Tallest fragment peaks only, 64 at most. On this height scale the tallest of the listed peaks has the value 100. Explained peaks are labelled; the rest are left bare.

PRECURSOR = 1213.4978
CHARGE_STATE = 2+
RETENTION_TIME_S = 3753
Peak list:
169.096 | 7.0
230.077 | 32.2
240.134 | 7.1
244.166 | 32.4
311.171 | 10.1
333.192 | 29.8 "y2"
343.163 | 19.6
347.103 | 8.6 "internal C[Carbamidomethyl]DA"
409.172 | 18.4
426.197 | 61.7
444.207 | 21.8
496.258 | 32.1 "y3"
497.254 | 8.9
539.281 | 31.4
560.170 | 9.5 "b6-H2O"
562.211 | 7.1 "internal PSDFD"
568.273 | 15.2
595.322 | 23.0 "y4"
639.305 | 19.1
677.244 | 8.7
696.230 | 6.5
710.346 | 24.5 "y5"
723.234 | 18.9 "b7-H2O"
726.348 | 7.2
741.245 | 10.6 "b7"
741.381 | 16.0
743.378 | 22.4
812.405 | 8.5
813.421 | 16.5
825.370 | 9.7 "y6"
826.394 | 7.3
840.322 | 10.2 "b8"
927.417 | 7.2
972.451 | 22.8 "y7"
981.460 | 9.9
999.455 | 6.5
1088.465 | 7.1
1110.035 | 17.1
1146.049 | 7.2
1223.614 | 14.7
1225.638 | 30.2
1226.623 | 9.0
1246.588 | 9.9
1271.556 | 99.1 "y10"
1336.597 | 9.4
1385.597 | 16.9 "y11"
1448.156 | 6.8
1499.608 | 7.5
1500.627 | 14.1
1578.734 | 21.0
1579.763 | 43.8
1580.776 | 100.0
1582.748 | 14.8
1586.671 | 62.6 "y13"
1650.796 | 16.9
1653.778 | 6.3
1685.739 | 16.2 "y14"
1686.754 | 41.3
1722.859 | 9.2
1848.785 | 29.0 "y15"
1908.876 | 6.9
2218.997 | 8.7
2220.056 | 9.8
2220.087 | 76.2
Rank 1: GSSC[Carbamidomethyl]DAYVSNNPSDFDDVYWK
Confidence in the match: 99%
Runners-up: -
Modifications: carbamidomethylation on C4
Molecular formula: C105H144N26O39S
Theoretical neutral mass: 2424.9805 Da
Precursor error: +0.2 ppm
Intensity explained: 33%
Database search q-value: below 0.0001
Protein: GH16 domain-containing protein (SMACR_04040, A0A8S8ZRT2)
Taxon: Sordaria macrospora
Stretches of unproven order: G1-A6, S9-N10, P12-D14, W20-K21

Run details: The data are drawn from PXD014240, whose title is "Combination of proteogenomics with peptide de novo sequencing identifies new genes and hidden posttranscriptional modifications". The material is from Sordaria macrospora. Sample details: strain: R19027 (wild type); genotype: wild type; genome: PRJNA391581; material: mycelium; time: 7 days; medium: BMM liquid medium; method: trypsin digestion, pH 8. Enzymatic digestion was performed using trypsin.